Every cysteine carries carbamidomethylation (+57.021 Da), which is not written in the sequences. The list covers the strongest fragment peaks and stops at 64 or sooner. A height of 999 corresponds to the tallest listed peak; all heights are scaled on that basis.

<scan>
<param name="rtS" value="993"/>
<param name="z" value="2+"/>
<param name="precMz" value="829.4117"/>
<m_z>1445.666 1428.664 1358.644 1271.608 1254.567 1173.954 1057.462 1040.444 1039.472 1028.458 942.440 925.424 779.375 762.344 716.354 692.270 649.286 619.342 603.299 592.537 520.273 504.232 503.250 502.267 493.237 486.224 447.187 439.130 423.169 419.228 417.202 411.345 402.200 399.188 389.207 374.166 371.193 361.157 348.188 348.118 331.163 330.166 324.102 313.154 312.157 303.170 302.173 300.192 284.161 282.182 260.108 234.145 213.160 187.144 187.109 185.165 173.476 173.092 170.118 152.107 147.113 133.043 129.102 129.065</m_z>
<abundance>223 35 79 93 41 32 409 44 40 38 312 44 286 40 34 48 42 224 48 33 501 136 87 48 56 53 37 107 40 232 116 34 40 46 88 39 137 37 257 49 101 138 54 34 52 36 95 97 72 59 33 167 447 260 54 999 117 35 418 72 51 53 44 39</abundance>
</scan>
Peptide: IVSSK[hydroxyisobutyryl]DYCVTANSK
How sure: good, 90%
Molecular formula: C70H116N18O26S | Precursor error: +3.6 ppm | Explained intensity: 79% | Bond coverage: 12 of 13 | Protein match: L-lactate dehydrogenase A chain (Ldha, P06151) | Taxon: Mus musculus | Precursor neutral mass: 1656.809 Da | Order taken from the database: I1-V2
Identified fragments:
147.113  y1
234.145  y2
348.188  y3
419.228  y4
520.273  y5
619.342  y6
779.375  y7
942.440  y8
1057.462  y9
1271.608  y10
1358.644  y11
1445.666  y12
213.160  b2
300.192  b3
1039.472  b8
129.102  y1-H2O
331.163  y3-NH3
402.200  y4-NH3
502.267  y5-H2O
503.250  y5-NH3
762.344  y7-NH3
1040.444  y9-NH3
1254.567  y10-NH3
282.182  b3-H2O
185.165  a2
173.092  internal TA
187.109  internal VS
260.108  internal CV
284.161  internal SK[hydroxyisobutyryl]-H2O
302.173  internal SK[hydroxyisobutyryl]
324.102  internal YC
330.166  internal K[hydroxyisobutyryl]D
361.157  internal CVT
371.193  internal SSK[hydroxyisobutyryl]-H2O
374.166  internal TANS
389.207  internal SSK[hydroxyisobutyryl]
399.188  internal SK[hydroxyisobutyryl]D-H2O
417.202  internal SK[hydroxyisobutyryl]D
423.169  internal YCV
439.130  internal DYC
504.232  internal SSK[hydroxyisobutyryl]D
133.043  imm(C(cam))

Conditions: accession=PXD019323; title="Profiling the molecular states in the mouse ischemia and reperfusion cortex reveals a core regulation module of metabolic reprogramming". Material from Mus musculus was analysed. Digested with trypsin. Instrument: Q Exactive Plus, HCD.